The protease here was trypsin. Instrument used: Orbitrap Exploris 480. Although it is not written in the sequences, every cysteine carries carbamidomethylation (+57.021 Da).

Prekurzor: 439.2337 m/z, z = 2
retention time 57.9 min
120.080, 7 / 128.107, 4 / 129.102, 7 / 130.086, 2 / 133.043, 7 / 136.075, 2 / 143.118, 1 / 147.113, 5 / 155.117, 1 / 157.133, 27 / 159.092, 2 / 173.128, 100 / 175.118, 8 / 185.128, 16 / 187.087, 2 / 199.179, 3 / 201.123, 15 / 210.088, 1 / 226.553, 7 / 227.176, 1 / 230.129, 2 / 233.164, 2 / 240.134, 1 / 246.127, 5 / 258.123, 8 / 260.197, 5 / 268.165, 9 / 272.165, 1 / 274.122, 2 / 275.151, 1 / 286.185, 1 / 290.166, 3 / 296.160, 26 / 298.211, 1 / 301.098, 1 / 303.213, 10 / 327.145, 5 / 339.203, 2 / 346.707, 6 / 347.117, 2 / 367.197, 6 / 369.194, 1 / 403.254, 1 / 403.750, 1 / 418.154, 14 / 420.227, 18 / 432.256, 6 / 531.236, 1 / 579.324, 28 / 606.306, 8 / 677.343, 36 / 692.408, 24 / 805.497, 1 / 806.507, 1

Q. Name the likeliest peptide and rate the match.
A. SIAWCLK, probability 0.99

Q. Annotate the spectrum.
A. 173.128 [a(2)], 677.343 [y(5)], 157.133 [int IA-CO], 420.227 [y(3)], 185.128 [int IA], 201.123 [b(2)], 418.154 [int AWC], 606.306 [y(4)], 258.123 [int AW], 133.043 [imm. C(cam)], 129.102 [y(1)-H2O], 260.197 [y(2)], 246.127 [int CL-CO], 147.113 [y(1)], 274.122 [int CL], 230.129 [int AW-CO], 159.092 [imm. W], 130.086 [y(1)-NH3], 347.117 [int WC], 531.236 [int IAWC]

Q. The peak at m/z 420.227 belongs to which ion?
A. That peak, m/z 420.227, is y(3): the last 3 residues (CLK), charge 1+.

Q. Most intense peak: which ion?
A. The ion a(2) gives the peak at m/z 173.128; it corresponds to the first 2 residues (SI), charge 1+, minus CO.

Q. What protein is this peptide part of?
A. Aldo/keto reductase (CBS1_02535, A0ABX5QQV1), residues 269 to 275.

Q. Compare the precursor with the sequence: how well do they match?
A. Calc. m/z 439.2337, error +0.1 ppm.